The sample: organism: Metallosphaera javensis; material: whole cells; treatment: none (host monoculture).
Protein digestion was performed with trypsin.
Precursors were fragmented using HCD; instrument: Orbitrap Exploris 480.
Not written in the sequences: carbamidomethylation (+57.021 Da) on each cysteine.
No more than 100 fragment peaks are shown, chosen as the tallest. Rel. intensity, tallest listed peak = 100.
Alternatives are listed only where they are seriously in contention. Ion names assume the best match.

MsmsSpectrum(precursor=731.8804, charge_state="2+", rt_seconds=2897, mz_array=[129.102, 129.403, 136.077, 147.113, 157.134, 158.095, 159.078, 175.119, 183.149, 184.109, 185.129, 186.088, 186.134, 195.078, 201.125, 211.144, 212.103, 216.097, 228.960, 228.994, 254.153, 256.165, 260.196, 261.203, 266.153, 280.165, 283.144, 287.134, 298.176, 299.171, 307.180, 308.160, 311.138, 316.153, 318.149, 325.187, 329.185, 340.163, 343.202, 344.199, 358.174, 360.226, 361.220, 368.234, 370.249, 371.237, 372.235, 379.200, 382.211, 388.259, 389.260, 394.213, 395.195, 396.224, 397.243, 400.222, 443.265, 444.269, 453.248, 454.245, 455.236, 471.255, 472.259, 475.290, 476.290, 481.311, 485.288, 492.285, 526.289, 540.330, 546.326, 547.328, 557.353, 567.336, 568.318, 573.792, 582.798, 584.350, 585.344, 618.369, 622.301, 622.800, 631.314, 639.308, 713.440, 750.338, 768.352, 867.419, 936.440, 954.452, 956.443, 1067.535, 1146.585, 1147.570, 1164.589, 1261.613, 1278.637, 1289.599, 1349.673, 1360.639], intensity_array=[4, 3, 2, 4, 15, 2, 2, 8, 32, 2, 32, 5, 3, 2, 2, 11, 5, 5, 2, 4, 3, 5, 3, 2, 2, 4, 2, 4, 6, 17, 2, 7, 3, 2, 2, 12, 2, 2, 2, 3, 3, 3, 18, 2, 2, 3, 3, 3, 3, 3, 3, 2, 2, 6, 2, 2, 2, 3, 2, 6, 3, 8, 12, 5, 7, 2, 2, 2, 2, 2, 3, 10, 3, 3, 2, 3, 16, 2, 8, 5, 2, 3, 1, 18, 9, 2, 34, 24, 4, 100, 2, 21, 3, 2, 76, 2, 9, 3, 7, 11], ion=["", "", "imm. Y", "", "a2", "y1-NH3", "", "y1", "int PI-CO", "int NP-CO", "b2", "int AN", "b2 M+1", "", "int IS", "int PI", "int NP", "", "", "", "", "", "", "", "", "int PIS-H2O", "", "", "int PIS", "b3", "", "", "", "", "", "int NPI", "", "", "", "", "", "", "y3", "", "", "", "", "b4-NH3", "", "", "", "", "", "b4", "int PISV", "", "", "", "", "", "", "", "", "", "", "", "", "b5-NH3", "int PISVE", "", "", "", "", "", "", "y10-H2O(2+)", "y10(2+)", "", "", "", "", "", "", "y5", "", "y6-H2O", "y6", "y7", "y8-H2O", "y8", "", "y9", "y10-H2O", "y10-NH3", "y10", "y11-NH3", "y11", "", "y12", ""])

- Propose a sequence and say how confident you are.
  1. IANPISVEYDSVR: high

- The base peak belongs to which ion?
  The ion at m/z 954.452 is y8, corresponding to the last 8 residues (SVEYDSVR), charge 1+.

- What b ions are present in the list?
  b2, b3 and b4.

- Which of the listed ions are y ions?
  y1, y3, y5, y6, y7, y8, y9, y10, y11 and y12.